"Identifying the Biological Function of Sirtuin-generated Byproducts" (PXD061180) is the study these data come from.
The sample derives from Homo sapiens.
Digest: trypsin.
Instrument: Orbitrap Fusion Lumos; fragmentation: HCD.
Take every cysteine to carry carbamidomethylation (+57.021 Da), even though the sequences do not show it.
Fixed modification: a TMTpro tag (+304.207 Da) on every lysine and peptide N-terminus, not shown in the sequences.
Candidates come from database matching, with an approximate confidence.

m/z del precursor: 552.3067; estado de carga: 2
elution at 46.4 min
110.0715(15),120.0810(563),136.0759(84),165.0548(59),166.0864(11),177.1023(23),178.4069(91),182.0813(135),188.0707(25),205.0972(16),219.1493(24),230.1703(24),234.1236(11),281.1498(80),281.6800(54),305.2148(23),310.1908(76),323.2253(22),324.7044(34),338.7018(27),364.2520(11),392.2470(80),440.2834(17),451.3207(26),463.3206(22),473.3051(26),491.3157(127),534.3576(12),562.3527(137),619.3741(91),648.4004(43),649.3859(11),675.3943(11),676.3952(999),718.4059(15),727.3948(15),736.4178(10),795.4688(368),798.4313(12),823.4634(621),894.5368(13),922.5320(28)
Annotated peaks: 182.0813 (y1 +Y) | 281.1498 (y2 +V) | 392.2470 (b1 +S) | 491.3157 (b2 +V) | 562.3527 (b3 +A) | 619.3741 (b4 +G) | 676.3952 (b5 +G) | 823.4634 (b6 +F) | 922.5320 (b7 +V) | 473.3051 (b2-H2O) | 364.2520 (a1) | 463.3206 (a2) | 534.3576 (a3) | 648.4004 (a5) | 795.4688 (a6) | 894.5368 (a7) | 177.1023 (int. GF-CO) | 205.0972 (int. GF) | 120.0810 (immonium F) | 136.0759 (immonium Y) | 305.2148 (cleaved tag)
Ranking:
- SVAGGFVY - 99%
Modified residues: only the fixed ones
Formula: C46[13C]7H79N9[15N]2O14
Calculated mass: 1102.5984 Da
Matched intensity: 86%
Peptide ends: one end was not made by the enzyme